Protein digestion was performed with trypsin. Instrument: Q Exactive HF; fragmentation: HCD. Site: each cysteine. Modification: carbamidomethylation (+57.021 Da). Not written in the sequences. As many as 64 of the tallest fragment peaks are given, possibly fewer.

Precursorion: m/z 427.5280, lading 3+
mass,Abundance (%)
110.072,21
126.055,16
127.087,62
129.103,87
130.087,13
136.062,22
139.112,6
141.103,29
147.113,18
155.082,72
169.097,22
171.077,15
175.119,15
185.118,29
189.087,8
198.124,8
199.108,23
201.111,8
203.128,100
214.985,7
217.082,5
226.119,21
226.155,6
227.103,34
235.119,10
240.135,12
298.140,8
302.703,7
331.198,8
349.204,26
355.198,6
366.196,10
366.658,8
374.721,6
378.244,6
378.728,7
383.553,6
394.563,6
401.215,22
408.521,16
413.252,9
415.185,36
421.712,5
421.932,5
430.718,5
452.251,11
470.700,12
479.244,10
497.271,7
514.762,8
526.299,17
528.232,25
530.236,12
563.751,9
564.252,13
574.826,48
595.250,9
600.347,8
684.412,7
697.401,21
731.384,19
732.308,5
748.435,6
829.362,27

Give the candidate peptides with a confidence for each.
GPAPEPHS[+79.9663]PPSK
Probability: 95%

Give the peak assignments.
147.113	y1
331.198	y3
595.250	y5
732.308	y6
366.658	y6^2+
829.362	y7
415.185	y7^2+
528.232	y9^2+
563.751	y10^2+
408.521	y11^3+
155.082	b2
226.119	b3
129.103	y1-18
130.087	y1-17
497.271	y5-98
731.384	y7-98
366.196	y7-98^2+
430.718	y8-98^2+
470.700	y8-18^2+
479.244	y9-98^2+
514.762	y10-98^2+
127.087	a2
198.124	a3
298.140	APE internal
110.072	H immonium